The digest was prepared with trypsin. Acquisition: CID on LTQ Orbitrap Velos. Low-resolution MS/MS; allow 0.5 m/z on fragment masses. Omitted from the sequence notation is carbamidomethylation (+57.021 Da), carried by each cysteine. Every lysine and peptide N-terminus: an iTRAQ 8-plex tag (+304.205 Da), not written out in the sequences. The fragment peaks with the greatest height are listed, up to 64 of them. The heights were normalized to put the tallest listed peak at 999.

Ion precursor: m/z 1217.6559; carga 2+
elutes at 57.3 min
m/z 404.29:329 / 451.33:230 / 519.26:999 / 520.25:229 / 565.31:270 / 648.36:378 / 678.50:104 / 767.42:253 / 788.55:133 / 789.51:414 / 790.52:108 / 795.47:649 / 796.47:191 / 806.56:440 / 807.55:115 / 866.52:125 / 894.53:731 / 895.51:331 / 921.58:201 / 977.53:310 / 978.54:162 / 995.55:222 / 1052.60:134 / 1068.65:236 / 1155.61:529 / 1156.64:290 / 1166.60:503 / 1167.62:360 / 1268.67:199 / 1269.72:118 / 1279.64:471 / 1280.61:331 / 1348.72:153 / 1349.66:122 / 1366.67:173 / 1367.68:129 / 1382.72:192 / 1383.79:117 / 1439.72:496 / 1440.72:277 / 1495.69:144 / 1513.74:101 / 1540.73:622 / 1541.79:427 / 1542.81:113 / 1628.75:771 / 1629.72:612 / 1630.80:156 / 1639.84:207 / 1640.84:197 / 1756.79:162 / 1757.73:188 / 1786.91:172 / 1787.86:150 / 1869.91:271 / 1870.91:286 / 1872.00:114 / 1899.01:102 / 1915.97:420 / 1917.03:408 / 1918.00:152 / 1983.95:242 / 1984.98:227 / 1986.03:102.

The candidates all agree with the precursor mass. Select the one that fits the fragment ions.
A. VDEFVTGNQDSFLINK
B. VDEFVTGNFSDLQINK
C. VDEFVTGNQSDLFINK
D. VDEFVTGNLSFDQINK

Option: D; peptide: VDEFVTGNLSFDQINK. Matched ions (b and y): 21 for A, 23 for B, 21 for C and 29 for D.

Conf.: high, 99%
Annotation: y1 451.33, y2 565.31, y3 678.50, y4 806.56, y5 921.58, y6 1068.65, y7 1155.61, y8 1268.67, y9 1382.72, y10 1439.72, y11 1540.73, y12 1639.84, y13 1786.91, y14 1915.97, b1 404.29, b2 519.26, b3 648.36, b4 795.47, b5 894.53, b6 995.55, b7 1052.60, b8 1166.60, b9 1279.64, b10 1366.67, b11 1513.74, b12 1628.75, b13 1756.79, b14 1869.91, b15 1983.95, y4-H2O 788.55, y14-NH3 1899.01, b6-H2O 977.53, b10-H2O 1348.72, b11-H2O 1495.69, a4 767.42, a5 866.52, b2 isotope 520.25, b4 isotope 796.47, y4 isotope 807.55, b5 isotope 895.51, b6-H2O isotope 978.54, y7 isotope 1156.64, b8 isotope 1167.62, y8 isotope 1269.72, b9 isotope 1280.61, b10 isotope 1367.68, y9 isotope 1383.79, y10 isotope 1440.72, y11 isotope 1541.79, b12 isotope 1629.72, y12 isotope 1640.84, b13 isotope 1757.73, y13 isotope 1787.86, b14 isotope 1870.91, y14 isotope 1917.03, b15 isotope 1984.98